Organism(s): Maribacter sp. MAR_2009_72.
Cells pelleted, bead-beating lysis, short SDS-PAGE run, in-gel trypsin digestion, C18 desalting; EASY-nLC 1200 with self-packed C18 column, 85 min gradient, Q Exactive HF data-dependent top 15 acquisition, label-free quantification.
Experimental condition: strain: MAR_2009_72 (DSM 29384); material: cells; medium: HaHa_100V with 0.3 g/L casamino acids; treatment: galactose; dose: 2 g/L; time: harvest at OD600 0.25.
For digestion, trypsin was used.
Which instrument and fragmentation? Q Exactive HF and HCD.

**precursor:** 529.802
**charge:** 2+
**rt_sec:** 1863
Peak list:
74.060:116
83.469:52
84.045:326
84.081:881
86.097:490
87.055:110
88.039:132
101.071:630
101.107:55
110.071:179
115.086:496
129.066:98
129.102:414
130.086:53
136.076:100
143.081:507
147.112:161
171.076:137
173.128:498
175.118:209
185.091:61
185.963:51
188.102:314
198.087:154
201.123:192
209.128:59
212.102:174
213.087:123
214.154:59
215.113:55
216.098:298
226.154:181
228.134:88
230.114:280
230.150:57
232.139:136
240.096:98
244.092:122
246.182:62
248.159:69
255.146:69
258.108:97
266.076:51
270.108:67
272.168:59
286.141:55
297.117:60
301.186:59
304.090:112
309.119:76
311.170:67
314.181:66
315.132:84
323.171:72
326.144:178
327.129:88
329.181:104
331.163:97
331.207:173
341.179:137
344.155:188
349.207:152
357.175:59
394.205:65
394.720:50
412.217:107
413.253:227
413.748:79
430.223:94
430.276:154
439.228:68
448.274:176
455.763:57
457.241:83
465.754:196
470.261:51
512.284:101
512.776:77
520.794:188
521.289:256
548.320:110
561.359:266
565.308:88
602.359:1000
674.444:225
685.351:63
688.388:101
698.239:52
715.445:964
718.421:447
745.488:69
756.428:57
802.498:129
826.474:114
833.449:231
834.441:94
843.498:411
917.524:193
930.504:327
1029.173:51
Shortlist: {"NTQLATVVGR": "99%"}
Mods: none
Explained intensity: 40%
Bond coverage: 7 of 9
Neutral mass: 1057.589 Da
Identified fragments:
ion	m/z
y6	602.359
y7	715.445
immonium Q	101.071
immonium L/I	86.097
y8	843.498
immonium Q-NH3	84.045
a2	188.102
b2	216.098
precursor-NH3(2+)	521.289
y4-NH3	413.253
y1	175.118
precursor-H2O(2+)	520.794
b3	344.155
b3-H2O	326.144
y3	331.207
b2-H2O	198.087
y4	430.276
y2	232.139
immonium T	74.060
y8-NH3	826.474
a1	87.055
b3-NH3	327.129
b4	457.241
b4-H2O	439.228
y3-NH3	314.181
y2-NH3	215.113